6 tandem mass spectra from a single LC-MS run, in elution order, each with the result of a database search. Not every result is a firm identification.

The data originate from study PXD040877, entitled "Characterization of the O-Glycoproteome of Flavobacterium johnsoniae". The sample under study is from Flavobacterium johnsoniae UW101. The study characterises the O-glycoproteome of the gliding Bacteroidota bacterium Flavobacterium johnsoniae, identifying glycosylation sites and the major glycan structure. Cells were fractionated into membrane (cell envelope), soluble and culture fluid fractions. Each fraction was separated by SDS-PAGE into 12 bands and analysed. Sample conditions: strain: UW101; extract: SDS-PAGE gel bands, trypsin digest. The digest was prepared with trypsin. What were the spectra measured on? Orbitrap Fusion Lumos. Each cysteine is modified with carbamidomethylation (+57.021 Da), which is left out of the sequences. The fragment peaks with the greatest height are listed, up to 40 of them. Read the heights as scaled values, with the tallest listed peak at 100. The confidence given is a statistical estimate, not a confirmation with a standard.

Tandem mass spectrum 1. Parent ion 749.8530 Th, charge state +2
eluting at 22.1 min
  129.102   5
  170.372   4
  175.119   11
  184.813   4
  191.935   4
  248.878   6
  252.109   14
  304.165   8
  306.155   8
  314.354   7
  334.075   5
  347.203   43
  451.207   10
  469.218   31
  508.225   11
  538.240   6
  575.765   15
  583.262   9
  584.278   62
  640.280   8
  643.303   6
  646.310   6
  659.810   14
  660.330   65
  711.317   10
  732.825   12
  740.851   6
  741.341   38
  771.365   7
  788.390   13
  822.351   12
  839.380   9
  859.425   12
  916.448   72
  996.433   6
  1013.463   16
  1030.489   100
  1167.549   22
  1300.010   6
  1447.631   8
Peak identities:
175.119 → y1+
252.109 → internal HN
304.165 → a2+
347.203 → y3+
451.207 → b3-H2O+
469.218 → b3+
575.765 → y11-NH3++
583.262 → b4+
584.278 → y11++
640.280 → b5+
643.303 → y6-NH3+
660.330 → y6+
711.317 → b6+
740.851 → parent-H2O++
741.341 → parent-NH3++
771.365 → y7-NH3+
788.390 → y7+
822.351 → b7-NH3+
839.380 → b7+
859.425 → y8+
916.448 → y9+
1013.463 → y10-NH3+
1030.489 → y10+
1167.549 → y11+
Call: W(+31.99)LHNGAQPTDTAR
Confidence: 0.90
Other candidates: none found
Protein: Small ribosomal subunit protein bS16 (rpsP, A5FKD9); Observed mass: 1497.691 Da; Residues whose order the peaks leave open: W1-L2, P8-D10, T11-A12

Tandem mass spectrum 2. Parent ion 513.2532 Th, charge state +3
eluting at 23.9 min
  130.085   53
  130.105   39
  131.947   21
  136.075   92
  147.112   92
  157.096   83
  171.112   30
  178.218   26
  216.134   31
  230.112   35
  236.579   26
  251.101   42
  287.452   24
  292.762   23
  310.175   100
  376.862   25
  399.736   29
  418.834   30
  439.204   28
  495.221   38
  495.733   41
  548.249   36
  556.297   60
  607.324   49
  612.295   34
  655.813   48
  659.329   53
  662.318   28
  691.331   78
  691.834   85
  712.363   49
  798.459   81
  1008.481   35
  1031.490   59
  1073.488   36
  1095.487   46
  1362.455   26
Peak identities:
130.085 → y1-NH3+
136.075 → Y immonium
147.112 → y1+
157.096 → b2+
171.112 → internal VA
216.134 → internal SK
310.175 → y2+
495.221 → internal W(+31.99)IY
548.249 → y8++
612.295 → y9++
655.813 → y10++
691.331 → y11++
691.834 → y11++ isotope
712.363 → y5+
1095.487 → y8+
Call: GVASKHDMAW(+31.99)IYK
Confidence: 0.85
Other candidates: none found
Protein: Cytochrome c, class I (Fjoh_1634, A5FJF1); Observed mass: 1536.738 Da; Residues whose order the peaks leave open: G1-V2, H6-M8, A9-I11

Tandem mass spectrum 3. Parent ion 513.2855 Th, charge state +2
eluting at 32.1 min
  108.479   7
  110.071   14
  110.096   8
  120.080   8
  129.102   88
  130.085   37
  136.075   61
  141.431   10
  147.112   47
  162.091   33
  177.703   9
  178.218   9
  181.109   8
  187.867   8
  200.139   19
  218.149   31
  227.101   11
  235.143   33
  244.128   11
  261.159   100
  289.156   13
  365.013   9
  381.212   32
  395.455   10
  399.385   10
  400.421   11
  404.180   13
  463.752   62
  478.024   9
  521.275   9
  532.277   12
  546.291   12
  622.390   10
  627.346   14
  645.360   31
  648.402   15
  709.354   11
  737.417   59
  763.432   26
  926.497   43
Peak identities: none
Call: no confident match
Observed mass: 1024.556 Da

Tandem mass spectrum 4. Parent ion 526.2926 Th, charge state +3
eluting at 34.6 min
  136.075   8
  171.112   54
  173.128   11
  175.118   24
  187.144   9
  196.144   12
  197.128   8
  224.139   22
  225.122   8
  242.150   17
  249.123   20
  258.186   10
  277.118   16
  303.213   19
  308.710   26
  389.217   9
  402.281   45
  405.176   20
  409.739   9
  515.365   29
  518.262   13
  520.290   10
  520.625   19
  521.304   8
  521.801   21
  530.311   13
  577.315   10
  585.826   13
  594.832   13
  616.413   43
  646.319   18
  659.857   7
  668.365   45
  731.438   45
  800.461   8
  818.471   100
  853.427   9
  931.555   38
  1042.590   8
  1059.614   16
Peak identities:
175.118 → y1+
224.139 → b2-H2O+
225.122 → b2-NH3+
242.150 → b2+
249.123 → internal FE-CO
258.186 → y4++
277.118 → internal FE
303.213 → y2+
308.710 → y5++
389.217 → b3+
402.281 → y3+
405.176 → internal FEQ
409.739 → y7++
515.365 → y4+
518.262 → b4+
520.290 → parent-H2O+++
521.304 → y9-H2O++
521.801 → y9-NH3++
530.311 → y9++
585.826 → y10-H2O++
594.832 → y10++
616.413 → y5+
646.319 → b5+
659.857 → y11-NH3++
668.365 → y11++
731.438 → y6+
800.461 → y7-H2O+
818.471 → y7+
931.555 → y8+
1042.590 → y9-NH3+
1059.614 → y9+
Call: (+42.01)-AKFEQLSDTLVKR
Confidence: 0.90
Other candidates: none found
Protein: Chaperone protein DnaK (dnaK, A5FGL1); Observed mass: 1575.856 Da; Residues whose order the peaks leave open: A1-K2

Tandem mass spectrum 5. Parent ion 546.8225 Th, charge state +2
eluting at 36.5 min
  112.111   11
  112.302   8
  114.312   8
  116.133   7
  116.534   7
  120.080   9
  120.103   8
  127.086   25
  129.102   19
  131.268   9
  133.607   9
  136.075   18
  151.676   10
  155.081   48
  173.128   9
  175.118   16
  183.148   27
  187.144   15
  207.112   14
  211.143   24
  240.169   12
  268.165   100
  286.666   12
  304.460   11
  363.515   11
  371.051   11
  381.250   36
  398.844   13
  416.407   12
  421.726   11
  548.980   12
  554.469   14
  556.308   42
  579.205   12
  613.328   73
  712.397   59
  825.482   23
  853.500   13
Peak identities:
127.086 → a2+
129.102 → y1-H2O+
155.081 → b2+
240.169 → a3+
268.165 → b3+
381.250 → b4+
556.308 → y6+
613.328 → y7+
712.397 → y8+
825.482 → y9+
Call: (+26.02)-GALLVGPPGTGK
Confidence: 0.40
Other candidates: none found
Observed mass: 1091.630 Da

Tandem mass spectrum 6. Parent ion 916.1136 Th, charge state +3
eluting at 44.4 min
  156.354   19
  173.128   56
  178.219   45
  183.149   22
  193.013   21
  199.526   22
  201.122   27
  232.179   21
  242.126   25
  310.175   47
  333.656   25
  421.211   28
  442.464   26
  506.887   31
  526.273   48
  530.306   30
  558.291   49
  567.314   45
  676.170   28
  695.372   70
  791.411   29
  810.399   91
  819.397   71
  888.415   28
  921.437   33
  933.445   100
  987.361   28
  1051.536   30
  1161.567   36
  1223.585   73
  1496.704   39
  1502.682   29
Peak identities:
173.128 → a2+
201.122 → b2+
310.175 → y2+
421.211 → y3-H2O+
526.273 → y8++
558.291 → b5+
567.314 → y4+
695.372 → y5+
810.399 → y6+
921.437 → y15++
1051.536 → y8+
1223.585 → y10+
Call: VTPPYSLFNNINYGDLQN(+0.98)QKEYK
Confidence: 0.85
Other candidates: VTPPYSLFNNINYGDLQNQ(+0.98)KEYK, probability 0.05
Protein: Surface antigen (D15) (Fjoh_1690, A5FJ90); Observed mass: 2745.319 Da; Residues whose order the peaks leave open: V1-T2, P3-Y5, S6-F8, N9-Y13, G14-D15, L16-Q17, K20-E21, Y22-K23